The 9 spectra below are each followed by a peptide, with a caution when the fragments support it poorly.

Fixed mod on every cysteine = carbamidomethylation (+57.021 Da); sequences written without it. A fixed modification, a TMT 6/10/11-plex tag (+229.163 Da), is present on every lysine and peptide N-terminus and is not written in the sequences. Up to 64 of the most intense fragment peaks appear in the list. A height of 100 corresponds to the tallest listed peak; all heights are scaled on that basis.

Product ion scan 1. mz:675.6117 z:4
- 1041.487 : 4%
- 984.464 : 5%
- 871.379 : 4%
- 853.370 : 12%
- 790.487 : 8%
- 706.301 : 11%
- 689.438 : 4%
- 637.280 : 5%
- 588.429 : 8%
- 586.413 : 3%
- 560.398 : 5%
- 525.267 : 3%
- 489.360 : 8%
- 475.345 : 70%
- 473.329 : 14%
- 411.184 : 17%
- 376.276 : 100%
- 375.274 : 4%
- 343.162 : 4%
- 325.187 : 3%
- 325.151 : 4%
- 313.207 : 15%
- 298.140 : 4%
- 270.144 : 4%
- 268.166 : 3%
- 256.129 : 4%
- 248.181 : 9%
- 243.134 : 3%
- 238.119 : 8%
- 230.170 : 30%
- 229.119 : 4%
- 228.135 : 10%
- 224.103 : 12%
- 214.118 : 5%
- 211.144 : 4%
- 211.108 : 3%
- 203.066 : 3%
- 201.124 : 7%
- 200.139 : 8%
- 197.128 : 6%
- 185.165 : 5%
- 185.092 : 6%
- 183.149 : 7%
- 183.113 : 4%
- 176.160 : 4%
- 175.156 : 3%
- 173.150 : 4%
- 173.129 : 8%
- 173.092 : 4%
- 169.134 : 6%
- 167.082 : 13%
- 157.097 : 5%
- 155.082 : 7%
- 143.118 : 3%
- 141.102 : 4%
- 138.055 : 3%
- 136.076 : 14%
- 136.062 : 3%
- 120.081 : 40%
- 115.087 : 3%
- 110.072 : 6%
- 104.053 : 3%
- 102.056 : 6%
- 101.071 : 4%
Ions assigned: none made
Call: unassigned

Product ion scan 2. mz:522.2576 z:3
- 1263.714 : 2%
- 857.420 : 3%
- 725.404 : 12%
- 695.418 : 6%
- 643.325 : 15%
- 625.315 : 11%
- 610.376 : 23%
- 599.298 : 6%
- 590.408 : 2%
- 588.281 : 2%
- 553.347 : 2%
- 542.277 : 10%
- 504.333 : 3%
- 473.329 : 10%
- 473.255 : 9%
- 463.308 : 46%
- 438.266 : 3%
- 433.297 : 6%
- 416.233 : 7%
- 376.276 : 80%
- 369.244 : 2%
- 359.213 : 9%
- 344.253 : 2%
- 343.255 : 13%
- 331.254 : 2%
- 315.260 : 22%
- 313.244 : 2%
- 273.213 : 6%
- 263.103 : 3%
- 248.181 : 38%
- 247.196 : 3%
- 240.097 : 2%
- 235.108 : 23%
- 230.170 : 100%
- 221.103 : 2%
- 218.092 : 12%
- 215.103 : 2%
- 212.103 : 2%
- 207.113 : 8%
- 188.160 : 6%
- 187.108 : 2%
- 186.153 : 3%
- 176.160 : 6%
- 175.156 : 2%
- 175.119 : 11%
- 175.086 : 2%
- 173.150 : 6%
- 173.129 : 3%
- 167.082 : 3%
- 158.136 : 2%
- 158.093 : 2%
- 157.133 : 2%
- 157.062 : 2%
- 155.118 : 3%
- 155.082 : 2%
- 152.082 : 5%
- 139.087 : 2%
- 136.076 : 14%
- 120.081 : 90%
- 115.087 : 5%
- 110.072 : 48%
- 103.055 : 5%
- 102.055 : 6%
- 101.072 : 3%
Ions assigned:
E immonium 102.055
F immonium 120.081
cleaved tag 230.170
b1 359.213
y1 376.276
y2 463.308
b2 473.255
b3-H3PO4 542.277
y3 610.376
b4-H3PO4 643.325
y4 725.404
b6-H3PO4 857.420
Call: ENS[Phospho]TVDFSK
Probability correct: 75%
Other possibilities: ENST[Phospho]VDFSK (confidence 25%)

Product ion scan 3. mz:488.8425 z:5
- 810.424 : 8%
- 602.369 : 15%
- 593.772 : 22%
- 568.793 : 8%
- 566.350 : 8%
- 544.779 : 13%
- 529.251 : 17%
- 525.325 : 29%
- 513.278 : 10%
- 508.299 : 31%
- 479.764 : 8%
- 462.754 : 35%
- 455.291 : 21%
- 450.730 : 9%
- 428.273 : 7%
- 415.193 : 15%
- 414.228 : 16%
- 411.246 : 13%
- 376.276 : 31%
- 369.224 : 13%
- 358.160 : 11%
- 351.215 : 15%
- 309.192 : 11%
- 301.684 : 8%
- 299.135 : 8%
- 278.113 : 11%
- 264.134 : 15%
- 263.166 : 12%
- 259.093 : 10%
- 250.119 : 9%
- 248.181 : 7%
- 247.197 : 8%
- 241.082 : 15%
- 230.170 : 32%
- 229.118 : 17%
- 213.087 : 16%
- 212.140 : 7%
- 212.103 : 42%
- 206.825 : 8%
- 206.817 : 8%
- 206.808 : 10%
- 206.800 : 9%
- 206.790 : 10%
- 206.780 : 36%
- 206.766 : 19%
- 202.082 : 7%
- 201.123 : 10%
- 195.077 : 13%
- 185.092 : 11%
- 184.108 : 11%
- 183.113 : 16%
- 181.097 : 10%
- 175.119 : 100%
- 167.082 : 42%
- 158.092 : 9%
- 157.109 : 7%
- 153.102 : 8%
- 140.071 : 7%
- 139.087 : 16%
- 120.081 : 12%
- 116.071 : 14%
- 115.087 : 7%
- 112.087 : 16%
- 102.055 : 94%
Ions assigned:
E immonium 102.055
R-NH3 immonium 112.087
F immonium 120.081
y1-H2O 157.109
y1-NH3 158.092
y1 175.119
cleaved tag 230.170
y4^2+ 263.166
internal-PNS 299.135
b3-H3PO4^2+ 301.684
internal-PPR 351.215
internal-EVE 358.160
y3-NH3 411.246
y7^2+ 414.228
b4^2+ 415.193
y3 428.273
b2-H3PO4 455.291
y8^2+ 462.754
y4-NH3 508.299
y9^2+ 513.278
y4 525.325
b6^2+ 529.251
b7-H3PO4^2+ 544.779
y10-H2O^2+ 568.793
b7^2+ 593.772
y7-NH3 810.424
Call: RS[Phospho]FEVEEVETPNSTPPRR isolated at M+1
Probability correct: 99%
Other possibilities: none found
Formula: C98[13C]4H165N29[15N]O37P | Cleavages seen: 9 of 17 | Source protein: Septin-9 (SEPTIN9, Q9UHD8) | Organism: Homo sapiens | Order taken from the database: R1-E4, V5-E6, V8-E9, N12-T14, P16-R17

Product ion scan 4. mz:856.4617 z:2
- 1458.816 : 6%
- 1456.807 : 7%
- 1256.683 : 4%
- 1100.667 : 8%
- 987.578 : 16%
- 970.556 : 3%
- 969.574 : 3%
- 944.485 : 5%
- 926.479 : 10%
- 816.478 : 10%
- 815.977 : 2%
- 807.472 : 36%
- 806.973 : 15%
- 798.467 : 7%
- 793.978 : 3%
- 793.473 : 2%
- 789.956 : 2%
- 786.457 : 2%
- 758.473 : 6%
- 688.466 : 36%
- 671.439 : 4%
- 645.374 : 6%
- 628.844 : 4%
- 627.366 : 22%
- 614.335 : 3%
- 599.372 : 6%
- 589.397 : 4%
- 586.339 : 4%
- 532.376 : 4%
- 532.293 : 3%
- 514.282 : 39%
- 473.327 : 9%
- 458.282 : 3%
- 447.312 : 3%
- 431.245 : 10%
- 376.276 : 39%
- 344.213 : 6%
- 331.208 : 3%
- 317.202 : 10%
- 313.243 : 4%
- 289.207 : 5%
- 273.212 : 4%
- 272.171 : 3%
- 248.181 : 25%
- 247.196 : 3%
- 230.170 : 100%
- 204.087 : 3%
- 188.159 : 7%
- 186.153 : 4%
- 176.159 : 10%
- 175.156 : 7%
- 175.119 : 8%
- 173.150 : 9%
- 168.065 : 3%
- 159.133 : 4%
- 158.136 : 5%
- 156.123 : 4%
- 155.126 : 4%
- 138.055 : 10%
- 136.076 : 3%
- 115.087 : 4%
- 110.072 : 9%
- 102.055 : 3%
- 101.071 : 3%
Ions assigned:
cleaved tag 230.170
a1 289.207
b1 317.202
y1 376.276
b2 431.245
b3-H3PO4 514.282
y2 532.376
y3 589.397
b4-H3PO4 627.366
y4-NH3 671.439
y4 688.466
p-H3PO4^2+ 807.472
b7-H3PO4 926.479
y7-H2O 969.574
y7-NH3 970.556
y7 987.578
y8 1100.667
Call: SNT[Phospho]LPSDVGRK
Probability correct: 98%
Other possibilities: none found
Formula: C64[13C]8H125N18[15N]2O25P | Error: +1.0 ppm | Cleavages seen: 8 of 10 | Source protein: Glutamate receptor-interacting protein 1 (GRIP1, Q9Y3R0) | Organism: Homo sapiens | Order taken from the database: P5-D7

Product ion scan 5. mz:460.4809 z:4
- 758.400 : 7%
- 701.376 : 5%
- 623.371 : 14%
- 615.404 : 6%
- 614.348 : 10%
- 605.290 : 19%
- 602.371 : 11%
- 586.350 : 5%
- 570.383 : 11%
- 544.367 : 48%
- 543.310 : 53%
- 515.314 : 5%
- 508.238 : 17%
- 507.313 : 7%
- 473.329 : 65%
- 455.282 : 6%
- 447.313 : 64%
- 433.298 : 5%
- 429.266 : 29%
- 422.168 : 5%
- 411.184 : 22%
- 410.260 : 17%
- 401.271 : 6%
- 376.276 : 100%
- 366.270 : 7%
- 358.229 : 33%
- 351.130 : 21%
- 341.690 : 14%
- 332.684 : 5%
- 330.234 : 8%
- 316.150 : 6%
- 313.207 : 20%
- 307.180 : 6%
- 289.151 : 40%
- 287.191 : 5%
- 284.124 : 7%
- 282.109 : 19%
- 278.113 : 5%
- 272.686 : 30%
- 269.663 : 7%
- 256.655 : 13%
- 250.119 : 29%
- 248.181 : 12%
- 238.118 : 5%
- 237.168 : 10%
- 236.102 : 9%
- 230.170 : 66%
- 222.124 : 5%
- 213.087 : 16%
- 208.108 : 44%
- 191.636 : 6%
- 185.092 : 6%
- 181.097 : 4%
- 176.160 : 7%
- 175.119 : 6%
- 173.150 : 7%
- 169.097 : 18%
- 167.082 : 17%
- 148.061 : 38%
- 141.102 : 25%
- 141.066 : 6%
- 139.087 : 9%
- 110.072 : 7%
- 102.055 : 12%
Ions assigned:
cleaved tag 230.170
y3^2+ 272.686
internal-PDA 284.124
b1 287.191
a2 330.234
b2 358.229
y1 376.276
a3 401.271
b3 429.266
y2 447.313
a4 515.314
b4 543.310
y3 544.367
a5 586.350
b5 614.348
y4 615.404
b6 701.376
b7 758.400
Call: GAANASGSS[Phospho]PDAPAK
Probability correct: 75%
Other possibilities: GAANASGS[Phospho]SPDAPAK (confidence 20%)
Source protein: Triple functional domain protein (TRIO, O75962) | Organism: Homo sapiens

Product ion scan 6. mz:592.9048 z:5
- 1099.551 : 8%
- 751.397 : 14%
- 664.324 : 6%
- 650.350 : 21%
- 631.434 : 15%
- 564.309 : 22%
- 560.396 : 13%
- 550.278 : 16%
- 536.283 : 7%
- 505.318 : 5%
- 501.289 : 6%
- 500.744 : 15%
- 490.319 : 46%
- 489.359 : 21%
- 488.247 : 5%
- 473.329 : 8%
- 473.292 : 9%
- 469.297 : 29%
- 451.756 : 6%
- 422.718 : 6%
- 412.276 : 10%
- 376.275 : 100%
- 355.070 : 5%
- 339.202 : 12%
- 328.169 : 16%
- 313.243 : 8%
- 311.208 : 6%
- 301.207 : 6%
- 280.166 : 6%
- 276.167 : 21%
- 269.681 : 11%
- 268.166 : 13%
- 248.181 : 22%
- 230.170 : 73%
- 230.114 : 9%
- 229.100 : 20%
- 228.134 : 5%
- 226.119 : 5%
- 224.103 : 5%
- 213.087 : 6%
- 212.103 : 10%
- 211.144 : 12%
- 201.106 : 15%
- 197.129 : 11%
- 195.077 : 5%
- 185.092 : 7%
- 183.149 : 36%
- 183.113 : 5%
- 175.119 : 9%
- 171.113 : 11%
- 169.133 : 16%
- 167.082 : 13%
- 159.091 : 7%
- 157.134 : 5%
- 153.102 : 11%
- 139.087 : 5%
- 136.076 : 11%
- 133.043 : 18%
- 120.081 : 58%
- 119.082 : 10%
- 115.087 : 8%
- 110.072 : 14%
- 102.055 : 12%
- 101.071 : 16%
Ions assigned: none made
Call: unknown

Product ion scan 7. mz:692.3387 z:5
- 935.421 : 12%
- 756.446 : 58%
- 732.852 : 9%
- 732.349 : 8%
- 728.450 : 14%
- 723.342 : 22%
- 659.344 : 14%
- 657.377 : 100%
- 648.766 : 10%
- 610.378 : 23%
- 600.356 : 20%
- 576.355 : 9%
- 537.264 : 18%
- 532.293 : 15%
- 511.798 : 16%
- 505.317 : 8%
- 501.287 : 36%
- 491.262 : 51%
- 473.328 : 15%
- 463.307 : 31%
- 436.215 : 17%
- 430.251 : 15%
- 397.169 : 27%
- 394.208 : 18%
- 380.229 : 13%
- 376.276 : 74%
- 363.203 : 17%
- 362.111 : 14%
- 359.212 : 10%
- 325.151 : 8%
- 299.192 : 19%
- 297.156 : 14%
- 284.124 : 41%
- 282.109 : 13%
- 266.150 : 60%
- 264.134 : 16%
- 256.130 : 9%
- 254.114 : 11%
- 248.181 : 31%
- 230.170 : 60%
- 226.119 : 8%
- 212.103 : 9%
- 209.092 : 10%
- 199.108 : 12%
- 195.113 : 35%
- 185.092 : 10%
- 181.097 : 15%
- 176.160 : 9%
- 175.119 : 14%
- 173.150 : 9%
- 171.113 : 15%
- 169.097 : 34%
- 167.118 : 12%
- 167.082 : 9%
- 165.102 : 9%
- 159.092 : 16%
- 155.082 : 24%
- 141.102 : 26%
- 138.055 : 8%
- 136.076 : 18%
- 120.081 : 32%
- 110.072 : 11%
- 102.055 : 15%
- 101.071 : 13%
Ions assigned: none made
Call: no reliable match

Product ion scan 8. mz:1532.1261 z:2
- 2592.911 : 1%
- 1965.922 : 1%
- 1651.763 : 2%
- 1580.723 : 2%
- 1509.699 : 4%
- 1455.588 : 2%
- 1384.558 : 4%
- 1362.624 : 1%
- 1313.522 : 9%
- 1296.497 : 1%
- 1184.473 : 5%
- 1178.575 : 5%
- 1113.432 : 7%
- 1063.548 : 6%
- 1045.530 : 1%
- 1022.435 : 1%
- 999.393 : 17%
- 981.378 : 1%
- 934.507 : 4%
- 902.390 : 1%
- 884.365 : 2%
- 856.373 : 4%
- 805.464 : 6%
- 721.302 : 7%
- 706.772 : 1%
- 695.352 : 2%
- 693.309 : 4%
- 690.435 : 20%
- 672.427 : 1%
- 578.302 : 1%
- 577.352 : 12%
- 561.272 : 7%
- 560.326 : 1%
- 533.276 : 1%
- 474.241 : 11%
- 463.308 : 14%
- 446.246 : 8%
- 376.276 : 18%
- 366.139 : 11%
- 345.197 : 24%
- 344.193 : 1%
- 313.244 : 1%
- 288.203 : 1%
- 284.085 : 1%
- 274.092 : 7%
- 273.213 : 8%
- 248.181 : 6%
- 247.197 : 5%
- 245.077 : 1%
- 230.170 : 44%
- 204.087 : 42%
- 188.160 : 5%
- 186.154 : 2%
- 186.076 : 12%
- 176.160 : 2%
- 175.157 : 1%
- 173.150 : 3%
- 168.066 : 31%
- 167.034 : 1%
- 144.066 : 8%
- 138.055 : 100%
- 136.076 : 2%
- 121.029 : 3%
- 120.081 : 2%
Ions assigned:
F immonium 120.081
Y immonium 136.076
cleaved tag 230.170
b1 345.197
y1 376.276
a2 446.246
y2 463.308
b2 474.241
a3 533.276
y3-NH3 560.326
b3 561.272
y3 577.352
y4-H2O 672.427
y4 690.435
a4 693.309
b4 721.302
y5 805.464
a5 856.373
b5 884.365
y6 934.507
b6-H2O 981.378
b6 999.393
y7-H2O 1045.530
y7 1063.548
b7 1113.432
y8 1178.575
b8 1184.473
b9-NH3 1296.497
b9 1313.522
y10-H3PO4 1362.624
b10 1384.558
b11 1455.588
y11-H3PO4 1509.699
y12-H3PO4 1580.723
y13-H3PO4 1651.763
Call: DESCYDNAEAAFS[Phospho]DDEEDLNSK isolated at M+1
Probability correct: 99%
Other possibilities: none found
Formula: C117[13C]8H187N28[15N]2O55PS | Cleavages seen: 19 of 21 | Source protein: Integrator complex subunit 3 (INTS3, Q68E01) | Organism: Homo sapiens | Order taken from the database: F12-D14

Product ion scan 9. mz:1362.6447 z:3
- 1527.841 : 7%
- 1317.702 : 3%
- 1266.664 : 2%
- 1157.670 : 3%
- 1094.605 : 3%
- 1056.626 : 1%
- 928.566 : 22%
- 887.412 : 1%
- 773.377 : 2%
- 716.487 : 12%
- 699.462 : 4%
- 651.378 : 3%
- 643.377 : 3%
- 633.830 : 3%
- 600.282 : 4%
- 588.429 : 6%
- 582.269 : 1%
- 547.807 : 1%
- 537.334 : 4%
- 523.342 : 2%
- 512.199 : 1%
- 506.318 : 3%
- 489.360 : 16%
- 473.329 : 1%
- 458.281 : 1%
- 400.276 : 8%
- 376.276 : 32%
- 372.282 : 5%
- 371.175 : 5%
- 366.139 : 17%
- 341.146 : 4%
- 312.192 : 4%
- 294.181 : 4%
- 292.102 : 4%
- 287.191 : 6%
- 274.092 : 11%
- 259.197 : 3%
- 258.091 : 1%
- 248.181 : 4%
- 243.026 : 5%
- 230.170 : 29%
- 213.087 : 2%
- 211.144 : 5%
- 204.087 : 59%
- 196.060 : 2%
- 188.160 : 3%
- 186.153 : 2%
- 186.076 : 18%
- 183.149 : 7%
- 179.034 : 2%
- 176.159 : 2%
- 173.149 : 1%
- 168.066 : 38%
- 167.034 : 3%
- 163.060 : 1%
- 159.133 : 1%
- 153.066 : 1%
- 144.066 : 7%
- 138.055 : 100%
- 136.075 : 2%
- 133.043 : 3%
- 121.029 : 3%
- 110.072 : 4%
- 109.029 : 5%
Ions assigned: none made
Call: unknown

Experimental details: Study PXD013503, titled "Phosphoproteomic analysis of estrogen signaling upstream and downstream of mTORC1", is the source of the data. The sample under study is from Homo sapiens. The study examines how estrogen signaling in breast cancer cells acts upstream and downstream of mTORC1 by comparing phosphoproteomes of cells treated with estrogen alone or with estrogen plus the mTOR inhibitor rapamycin. The samples were TMT-labelled and pooled, and each run holds all conditions mixed. Data were collected on Q Exactive.